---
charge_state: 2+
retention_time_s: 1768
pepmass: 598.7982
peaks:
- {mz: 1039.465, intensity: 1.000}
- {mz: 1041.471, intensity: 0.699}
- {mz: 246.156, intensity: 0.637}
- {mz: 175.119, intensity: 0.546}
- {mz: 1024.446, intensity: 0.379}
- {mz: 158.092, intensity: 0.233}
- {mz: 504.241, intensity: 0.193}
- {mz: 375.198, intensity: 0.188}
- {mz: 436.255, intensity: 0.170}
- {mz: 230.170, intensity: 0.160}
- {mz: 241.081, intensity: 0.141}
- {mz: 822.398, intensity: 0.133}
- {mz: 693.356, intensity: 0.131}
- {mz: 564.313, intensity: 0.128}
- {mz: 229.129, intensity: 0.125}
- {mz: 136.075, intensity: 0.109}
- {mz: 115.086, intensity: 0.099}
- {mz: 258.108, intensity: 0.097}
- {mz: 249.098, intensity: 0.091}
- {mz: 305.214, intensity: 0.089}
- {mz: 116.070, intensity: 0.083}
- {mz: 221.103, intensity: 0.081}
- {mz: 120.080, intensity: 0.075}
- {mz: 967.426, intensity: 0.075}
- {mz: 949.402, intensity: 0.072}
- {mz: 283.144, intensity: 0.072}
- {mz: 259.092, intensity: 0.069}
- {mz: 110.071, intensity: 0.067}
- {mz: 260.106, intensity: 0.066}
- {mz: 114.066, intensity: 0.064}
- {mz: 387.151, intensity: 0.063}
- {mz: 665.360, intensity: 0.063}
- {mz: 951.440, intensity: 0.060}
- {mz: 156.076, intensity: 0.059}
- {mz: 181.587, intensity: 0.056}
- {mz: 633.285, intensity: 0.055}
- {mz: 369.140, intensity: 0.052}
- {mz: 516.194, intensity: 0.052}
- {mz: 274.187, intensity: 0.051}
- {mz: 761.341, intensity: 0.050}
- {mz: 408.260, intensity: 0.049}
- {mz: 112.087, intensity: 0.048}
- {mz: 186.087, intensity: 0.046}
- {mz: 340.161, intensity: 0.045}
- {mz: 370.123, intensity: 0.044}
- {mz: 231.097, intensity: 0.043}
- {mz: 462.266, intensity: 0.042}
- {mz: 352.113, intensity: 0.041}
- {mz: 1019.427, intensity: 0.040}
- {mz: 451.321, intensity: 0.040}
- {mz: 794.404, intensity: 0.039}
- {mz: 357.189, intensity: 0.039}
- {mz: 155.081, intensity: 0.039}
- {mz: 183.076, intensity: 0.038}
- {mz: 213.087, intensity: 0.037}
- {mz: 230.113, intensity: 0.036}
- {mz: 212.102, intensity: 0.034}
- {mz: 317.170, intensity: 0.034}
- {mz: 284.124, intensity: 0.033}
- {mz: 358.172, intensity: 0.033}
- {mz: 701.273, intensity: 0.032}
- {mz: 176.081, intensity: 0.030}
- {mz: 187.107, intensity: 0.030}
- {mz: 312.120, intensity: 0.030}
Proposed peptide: (tmtpro)-MQEEEAR
P(correct): 99%
Calculated mass: 1195.5828 Da
Share of listed intensity explained: 42%
Cleavages seen: 6 of 6
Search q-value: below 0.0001
Source protein: Protein scribble homolog (Scrib, Q80U72)
Position in protein: 1399-1405
Organism: Mus musculus
Precursor neutral mass: 1195.582 Da
Order taken from the database: none
Peak assignments: 246.156 y2, 175.119 y1, 158.092 y1-NH3, 504.241 y4, 375.198 y3, 436.255 b1, 822.398 b4, 693.356 b3, 564.313 b2, 229.129 y2-NH3, 305.214 tag ion, 387.151 int QEE, 665.360 a3, 951.440 b5, 633.285 y5, 369.140 int QEE-H2O, 516.194 int QEEE, 761.341 y6, 408.260 a1, 112.087 R-NH3 immonium, 794.404 a4, 357.189 y3-H2O, 358.172 y3-NH3

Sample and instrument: Species of origin: Mus musculus. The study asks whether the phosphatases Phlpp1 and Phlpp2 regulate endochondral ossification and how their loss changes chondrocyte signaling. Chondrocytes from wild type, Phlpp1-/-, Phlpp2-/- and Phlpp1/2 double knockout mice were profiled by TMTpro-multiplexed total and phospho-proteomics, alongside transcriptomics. Experimental condition: material: chondrocytes; extract: total protein (unenriched); fraction: 09. The protein sample was treated with trypsin for digestion. The mass spectrometer was Orbitrap Fusion Lumos.